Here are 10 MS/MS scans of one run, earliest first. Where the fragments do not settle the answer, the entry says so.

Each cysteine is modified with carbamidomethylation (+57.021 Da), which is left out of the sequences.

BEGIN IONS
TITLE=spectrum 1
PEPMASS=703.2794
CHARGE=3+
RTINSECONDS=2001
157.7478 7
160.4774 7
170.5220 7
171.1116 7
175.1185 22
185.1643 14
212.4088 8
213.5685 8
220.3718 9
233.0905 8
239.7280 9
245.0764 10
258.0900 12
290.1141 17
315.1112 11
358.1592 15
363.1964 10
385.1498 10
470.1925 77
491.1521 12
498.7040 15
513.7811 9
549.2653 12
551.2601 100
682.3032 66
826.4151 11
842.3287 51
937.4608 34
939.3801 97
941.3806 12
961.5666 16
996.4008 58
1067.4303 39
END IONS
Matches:
1) EDSCQ[Deamidated]LGYSAGPCMGMTSR [85%]
2) EDSCQLGYSAGPCMGMTSR isolated at M+1 [15%]
A deamidated peptide is hard to tell from a heavier isotope of the unmodified one.
Calculated mass: 2106.8115 Da
From protein: Protein AMBP (AMBP, P02760)
Protein positions: 228-246
Taxon: Homo sapiens
Peak identities (top candidate): y5 at 551.2601; y8 at 939.3801; y8(2+) at 470.1925; y6 at 682.3032; y9 at 996.4008; y7 at 842.3287; y10 at 1067.4303; y1 at 175.1185; int GMT at 290.1141; y9(2+) at 498.7040; int PC at 258.0900; int GPC at 315.1112; b2 at 245.0764; y3 at 363.1964; int LG at 171.1116

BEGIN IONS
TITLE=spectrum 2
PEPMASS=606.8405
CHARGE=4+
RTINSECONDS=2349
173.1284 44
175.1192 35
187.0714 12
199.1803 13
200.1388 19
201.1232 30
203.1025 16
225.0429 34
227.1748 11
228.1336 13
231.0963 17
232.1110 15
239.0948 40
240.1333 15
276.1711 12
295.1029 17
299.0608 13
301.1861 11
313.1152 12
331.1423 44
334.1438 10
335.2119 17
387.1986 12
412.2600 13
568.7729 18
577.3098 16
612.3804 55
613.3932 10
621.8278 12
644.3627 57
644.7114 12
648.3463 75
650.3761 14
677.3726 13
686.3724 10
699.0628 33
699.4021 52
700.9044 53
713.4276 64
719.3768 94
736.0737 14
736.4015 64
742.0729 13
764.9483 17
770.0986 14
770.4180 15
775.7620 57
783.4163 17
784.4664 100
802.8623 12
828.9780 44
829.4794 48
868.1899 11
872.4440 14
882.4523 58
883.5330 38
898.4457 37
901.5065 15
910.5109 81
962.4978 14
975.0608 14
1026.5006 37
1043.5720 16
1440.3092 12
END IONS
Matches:
1) VTEFKYGAKLGTVIRKWNGEK [90%]
Calculated mass: 2423.3325 Da
Peak identities: y16(2+) at 910.5109; b12(2+) at 648.3463; y11(2+) at 644.3627; y20(3+) at 775.7620; y12(2+) at 700.9044; y18(3+) isotope at 699.4021; y15(2+) isotope at 829.4794; a2 at 173.1284; y15(2+) at 828.9780; y18(3+) at 699.0628; b2 at 201.1232; y13(2+) at 764.9483; y16-18(2+) at 901.5065; y19(3+) at 742.0729

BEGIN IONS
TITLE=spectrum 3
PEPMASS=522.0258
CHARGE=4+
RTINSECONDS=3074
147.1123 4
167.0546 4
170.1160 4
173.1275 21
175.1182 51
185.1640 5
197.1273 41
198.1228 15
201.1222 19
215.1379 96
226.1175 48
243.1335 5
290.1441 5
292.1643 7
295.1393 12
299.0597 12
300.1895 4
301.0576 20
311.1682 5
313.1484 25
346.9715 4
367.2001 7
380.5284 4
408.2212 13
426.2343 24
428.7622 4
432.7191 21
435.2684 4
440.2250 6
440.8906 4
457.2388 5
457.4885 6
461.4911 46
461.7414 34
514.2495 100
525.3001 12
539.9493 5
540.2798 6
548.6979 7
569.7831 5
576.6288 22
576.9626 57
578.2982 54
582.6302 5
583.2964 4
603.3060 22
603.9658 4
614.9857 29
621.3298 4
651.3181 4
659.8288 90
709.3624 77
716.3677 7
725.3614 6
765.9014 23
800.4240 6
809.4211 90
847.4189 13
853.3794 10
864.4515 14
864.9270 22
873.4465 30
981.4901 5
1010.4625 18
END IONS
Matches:
1) ELPQSIVYKYMSIRSDR [99%]
Calculated mass: 2084.0725 Da
From protein: EGF-containing fibulin-like extracellular matrix protein 1 (EFEMP1, Q12805)
Protein positions: 388-404
Taxon: Homo sapiens
Peak identities: y8(2+) at 514.2495; a2 at 215.1379; y13(2+) at 809.4211; y10(2+) at 659.8288; y11(2+) at 709.3624; y9(2+) at 578.2982; y1 at 175.1182; int PQ at 226.1175; y15(4+) at 461.4911; y15(4+) isotope at 461.7414; y14(2+) at 873.4465; y15(3+) at 614.9857; int PQS at 313.1484; int LPQS at 426.2343; y12(2+) at 765.9014; y7(2+) at 432.7191; int SI-28 at 173.1275; int SI at 201.1222; y8-17 at 1010.4625; int PQ-28 at 198.1228; y14-18(2+) at 864.4515; int PQSIV at 525.3001; int PQS-18 at 295.1393; y6-17 at 716.3677; int YK at 292.1643; y6(2+) at 367.2001; y10(3+) at 440.2250; y13(3+) isotope at 540.2798; y2 at 290.1441; y13(3+) at 539.9493; b2 at 243.1335; y9-17(2+) at 569.7831; y14(3+) at 582.6302; y10-17(2+) at 651.3181; int SIV at 300.1895

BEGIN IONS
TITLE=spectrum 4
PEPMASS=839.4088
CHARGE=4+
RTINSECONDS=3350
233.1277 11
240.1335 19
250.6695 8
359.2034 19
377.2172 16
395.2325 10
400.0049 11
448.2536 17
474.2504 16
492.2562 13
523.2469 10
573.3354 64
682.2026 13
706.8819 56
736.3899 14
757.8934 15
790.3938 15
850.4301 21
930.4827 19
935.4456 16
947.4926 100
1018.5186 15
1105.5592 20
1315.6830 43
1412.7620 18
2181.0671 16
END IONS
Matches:
1) GPYSNPYSTPYSGPYPAAAPPLSAPNYPTISR isolated at M+1 [90%]
Calculated mass: 3352.6041 Da
From protein: Fibulin-5 (FBLN5, Q9UBX5)
Protein positions: 78-109
Taxon: Homo sapiens
Peak identities: y8 at 947.4926; y5 at 573.3354; y13(2+) at 706.8819; y12 at 1315.6830; y7 at 850.4301; y10 at 1105.5592; y8-17 at 930.4827; int PAA at 240.1335; y13 at 1412.7620; y8(2+) at 474.2504; y9 at 1018.5186; y6 at 736.3899

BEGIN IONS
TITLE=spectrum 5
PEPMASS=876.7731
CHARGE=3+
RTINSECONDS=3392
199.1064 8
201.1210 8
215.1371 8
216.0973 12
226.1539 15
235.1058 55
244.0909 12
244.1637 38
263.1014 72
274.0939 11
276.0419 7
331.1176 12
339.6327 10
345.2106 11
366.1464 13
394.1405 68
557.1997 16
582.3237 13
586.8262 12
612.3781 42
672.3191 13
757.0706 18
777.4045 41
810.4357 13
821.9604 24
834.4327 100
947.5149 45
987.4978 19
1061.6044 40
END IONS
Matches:
1) DFMYVSQDPKDQLLLGPTYATPK isolated at M+1 [80%]
2) DFMYVSQDPKDQ[Deamidated]LLLGPTYATPK [10%]
From protein: Trifunctional enzyme subunit beta, mitochondrial (HADHB, P55084)
Protein positions: 339-361
Taxon: Homo sapiens
Peak identities (top candidate): y8 at 834.4327; b2 at 263.1014; b3 at 394.1405; a2 at 235.1058; y9 at 947.5149; y7 at 777.4045; y2 at 244.1637; b4 at 557.1997; y2-18 at 226.1539; int PKDQL at 582.3237; a3 at 366.1464; int SQ at 216.0973; int QD at 244.0909; y3 at 345.2106; int PT at 199.1064

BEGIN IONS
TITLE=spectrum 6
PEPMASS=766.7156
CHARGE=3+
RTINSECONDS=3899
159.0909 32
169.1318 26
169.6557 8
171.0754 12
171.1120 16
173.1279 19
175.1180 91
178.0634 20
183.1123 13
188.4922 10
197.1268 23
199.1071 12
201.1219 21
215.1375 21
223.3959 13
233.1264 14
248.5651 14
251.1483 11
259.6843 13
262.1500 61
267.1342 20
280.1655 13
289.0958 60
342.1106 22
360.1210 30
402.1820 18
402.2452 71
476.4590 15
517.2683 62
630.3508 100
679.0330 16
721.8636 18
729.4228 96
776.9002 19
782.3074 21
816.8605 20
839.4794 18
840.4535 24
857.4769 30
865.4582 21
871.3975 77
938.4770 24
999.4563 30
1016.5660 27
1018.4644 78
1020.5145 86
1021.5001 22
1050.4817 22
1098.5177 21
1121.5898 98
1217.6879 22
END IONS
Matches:
1) ETM[Oxidation]LSDGLNSLTYQVLDVQR [90%]
Calculated mass: 2297.1209 Da
From protein: Beta-1,4-galactosyltransferase 1 (B4GALT1, P15291)
Protein positions: 364-383
Taxon: Homo sapiens
Peak identities: y5 at 630.3508; y9 at 1121.5898; y6 at 729.4228; y1 at 175.1180; y3 at 402.2452; y4 at 517.2683; y7 at 857.4769; b3-18 at 360.1210; y7-17 at 840.4535; y7-18 at 839.4794

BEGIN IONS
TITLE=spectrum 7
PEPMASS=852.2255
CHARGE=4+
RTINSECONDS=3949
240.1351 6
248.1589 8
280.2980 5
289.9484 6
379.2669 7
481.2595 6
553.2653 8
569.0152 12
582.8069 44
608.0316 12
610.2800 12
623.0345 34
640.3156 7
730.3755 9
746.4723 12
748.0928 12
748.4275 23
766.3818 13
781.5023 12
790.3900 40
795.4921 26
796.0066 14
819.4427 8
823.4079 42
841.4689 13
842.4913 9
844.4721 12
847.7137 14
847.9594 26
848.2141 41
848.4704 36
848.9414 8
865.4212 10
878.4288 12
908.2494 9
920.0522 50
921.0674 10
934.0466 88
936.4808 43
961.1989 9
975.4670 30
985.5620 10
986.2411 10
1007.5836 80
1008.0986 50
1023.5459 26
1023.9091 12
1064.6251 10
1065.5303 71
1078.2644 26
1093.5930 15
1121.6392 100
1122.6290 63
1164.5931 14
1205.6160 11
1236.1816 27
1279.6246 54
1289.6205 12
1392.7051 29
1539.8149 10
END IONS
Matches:
1) ALQVVRARKQIVAGVNYFLDVELGRTTCTK [90%]
Calculated mass: 3404.8715 Da
From protein: Cystatin-C (CST3, P01034)
Protein positions: 72-101
Taxon: Homo sapiens
Peak identities: b20(2+) at 1121.6392; b17(2+) at 934.0466; b18(2+) at 1007.5836; y9 at 1065.5303; y11 at 1279.6246; y10(2+) at 582.8069; y8 at 936.4808; y7 at 823.4079; p-17(4+) isotope at 848.2141; p-17(4+) 2nd isotope at 848.4704; b17(3+) at 623.0345; y12 at 1392.7051; b15(2+) at 795.4921; p-17(4+) at 847.9594; b20(3+) isotope at 748.4275; p-18(4+) at 847.7137; y10 at 1164.5931; y6 at 766.3818; b20(3+) at 748.0928; y5 at 610.2800; y2 at 248.1589; y11(2+) at 640.3156

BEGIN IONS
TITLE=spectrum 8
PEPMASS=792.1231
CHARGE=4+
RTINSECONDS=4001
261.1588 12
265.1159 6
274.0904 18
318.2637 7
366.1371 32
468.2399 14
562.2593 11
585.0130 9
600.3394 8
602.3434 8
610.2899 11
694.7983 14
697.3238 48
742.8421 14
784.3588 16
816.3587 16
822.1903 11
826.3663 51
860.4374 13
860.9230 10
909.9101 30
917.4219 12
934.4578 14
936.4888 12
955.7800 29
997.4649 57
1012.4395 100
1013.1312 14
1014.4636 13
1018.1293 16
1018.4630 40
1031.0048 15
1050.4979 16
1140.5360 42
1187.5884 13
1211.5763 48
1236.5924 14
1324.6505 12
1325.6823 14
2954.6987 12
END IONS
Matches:
1) LGMDGYRGISLANWM[Oxidation]CLAKWESGYNTR [90%]
Calculated mass: 3164.4630 Da
From protein: Lysozyme C (LYZ, P61626)
Protein positions: 33-59
Taxon: Homo sapiens
Peak identities: y8 at 1012.4395; y7 at 826.3663; y6 at 697.3238; y10 at 1211.5763; y9 at 1140.5360; y26(3+) isotope at 1018.4630; y26(3+) at 1018.1293; y13(2+) at 816.3587; b10 at 1050.4979; y12(2+) at 742.8421; y11 at 1324.6505; y5 at 610.2899; y9-17(2+) at 562.2593

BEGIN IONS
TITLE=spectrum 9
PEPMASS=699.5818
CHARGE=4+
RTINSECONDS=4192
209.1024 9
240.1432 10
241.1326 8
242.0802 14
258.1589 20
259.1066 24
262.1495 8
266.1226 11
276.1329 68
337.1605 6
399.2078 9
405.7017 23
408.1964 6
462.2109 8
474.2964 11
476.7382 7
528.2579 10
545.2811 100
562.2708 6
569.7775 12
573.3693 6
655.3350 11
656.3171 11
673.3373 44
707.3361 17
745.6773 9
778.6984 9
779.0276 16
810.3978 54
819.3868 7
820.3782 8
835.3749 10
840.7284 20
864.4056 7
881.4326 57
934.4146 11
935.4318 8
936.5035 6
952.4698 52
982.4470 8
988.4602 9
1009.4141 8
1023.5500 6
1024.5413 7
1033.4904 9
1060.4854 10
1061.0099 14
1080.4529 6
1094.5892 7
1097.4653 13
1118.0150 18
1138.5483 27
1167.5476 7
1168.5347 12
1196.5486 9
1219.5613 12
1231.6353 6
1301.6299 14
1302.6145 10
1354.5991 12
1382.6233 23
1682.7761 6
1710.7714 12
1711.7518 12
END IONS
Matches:
1) FQWVDGSRWNFAYWAAHQPWSR [99%]
Calculated mass: 2794.2942 Da
From protein: Bone marrow proteoglycan (PRG2, P13727)
Protein positions: 172-193
Taxon: Homo sapiens
Peak identities: y4 at 545.2811; b2 at 276.1329; y7 at 881.4326; y6 at 810.3978; y8 at 952.4698; y5 at 673.3373; y9 at 1138.5483; b2-17 at 259.1066; y6(2+) at 405.7017; y20(3+) at 840.7284; y18(2+) at 1118.0150; y17(3+) at 707.3361; y19(3+) isotope at 779.0276; y9(2+) at 569.7775; y5-17 at 656.3171; int HQ at 266.1226; y4-17 at 528.2579; y19(3+) at 778.6984; y18(3+) at 745.6773; int AH at 209.1024; b3 at 462.2109; b13-18(2+) at 820.3782; y2 at 262.1495; y8(2+) at 476.7382; y19(2+) at 1167.5476; y7-17 at 864.4056; int AAHQ at 408.1964; int AHQ at 337.1605

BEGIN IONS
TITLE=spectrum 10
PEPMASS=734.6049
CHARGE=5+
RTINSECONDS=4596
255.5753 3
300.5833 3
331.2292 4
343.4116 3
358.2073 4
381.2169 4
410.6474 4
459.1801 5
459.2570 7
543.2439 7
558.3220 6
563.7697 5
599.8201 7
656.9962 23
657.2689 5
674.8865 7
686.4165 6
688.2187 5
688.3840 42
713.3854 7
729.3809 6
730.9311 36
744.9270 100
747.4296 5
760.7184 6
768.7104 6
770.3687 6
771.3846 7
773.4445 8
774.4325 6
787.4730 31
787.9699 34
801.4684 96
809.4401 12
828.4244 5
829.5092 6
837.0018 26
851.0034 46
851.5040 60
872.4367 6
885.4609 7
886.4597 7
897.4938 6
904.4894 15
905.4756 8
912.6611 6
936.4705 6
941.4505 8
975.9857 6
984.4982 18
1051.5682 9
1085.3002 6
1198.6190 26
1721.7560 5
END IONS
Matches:
1) TIVRFNRPFLMIIVPTDTQNIFFMSKVTNPK isolated at M+1 [90%]
Calculated mass: 3666.9782 Da
From protein: Alpha-1-antichymotrypsin (SERPINA3, P01011)
Protein positions: 391-421
Taxon: Homo sapiens
Peak identities: b12(2+) at 744.9270; b13(2+) at 801.4684; b14(2+) isotope at 851.5040; b14(2+) at 851.0034; b11(2+) at 688.3840; y10 at 1198.6190; y17(2+) at 984.4982; y8 at 904.4894; y9 at 1051.5682; y7 at 773.4445; y10(2+) at 599.8201; y4 at 459.2570; y12(2+) at 713.3854; y6 at 686.4165; y5 at 558.3220; y17-17(2+) at 975.9857; int DTQN at 459.1801; y3 at 358.2073

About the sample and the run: Species sampled: Homo sapiens. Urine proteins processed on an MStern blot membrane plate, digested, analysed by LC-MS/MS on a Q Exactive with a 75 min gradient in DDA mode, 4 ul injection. Conditions of this sample: material: urine; method: MStern blot, Q Exactive, 75 min gradient, DDA. Protein digestion was performed with trypsin. Precursors were fragmented using HCD.